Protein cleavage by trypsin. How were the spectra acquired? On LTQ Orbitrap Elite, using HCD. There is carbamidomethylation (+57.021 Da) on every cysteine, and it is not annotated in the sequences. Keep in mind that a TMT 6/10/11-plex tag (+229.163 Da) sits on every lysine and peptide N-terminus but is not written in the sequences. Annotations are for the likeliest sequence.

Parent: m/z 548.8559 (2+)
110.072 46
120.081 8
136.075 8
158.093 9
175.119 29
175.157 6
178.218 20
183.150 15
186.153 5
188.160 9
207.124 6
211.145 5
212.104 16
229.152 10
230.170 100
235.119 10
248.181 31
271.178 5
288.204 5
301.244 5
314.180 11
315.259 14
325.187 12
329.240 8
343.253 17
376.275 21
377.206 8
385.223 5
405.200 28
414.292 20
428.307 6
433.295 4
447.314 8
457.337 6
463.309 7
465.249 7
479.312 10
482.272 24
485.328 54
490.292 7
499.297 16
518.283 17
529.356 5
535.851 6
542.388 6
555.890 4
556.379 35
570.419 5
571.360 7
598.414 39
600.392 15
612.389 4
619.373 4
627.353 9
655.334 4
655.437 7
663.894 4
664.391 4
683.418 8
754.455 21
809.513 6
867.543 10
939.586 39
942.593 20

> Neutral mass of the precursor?
1095.697 Da, the result of (m/z minus 1.00728) times 2.

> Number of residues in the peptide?
It contains 9 residues.

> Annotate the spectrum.
- 175.119: y1
- 499.297: y5
- 612.389: y6
- 683.418: y7
- 754.455: y8
- 343.253: b1
- 414.292: b2
- 485.328: b3
- 598.414: b4
- 158.093: y1-NH3
- 385.223: y4-NH3
- 482.272: y5-NH3
- 315.259: a1
- 457.337: a3
- 570.419: a4
- 325.187: internal PVAG
- 230.170: tag ion

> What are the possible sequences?
  LAALPVAGR	98%

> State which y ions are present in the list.
y1, y5, y6, y7 and y8.

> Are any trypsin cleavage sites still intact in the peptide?
No missed sites.

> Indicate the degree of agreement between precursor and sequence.
Expected m/z 548.8556; deviation +0.5 ppm.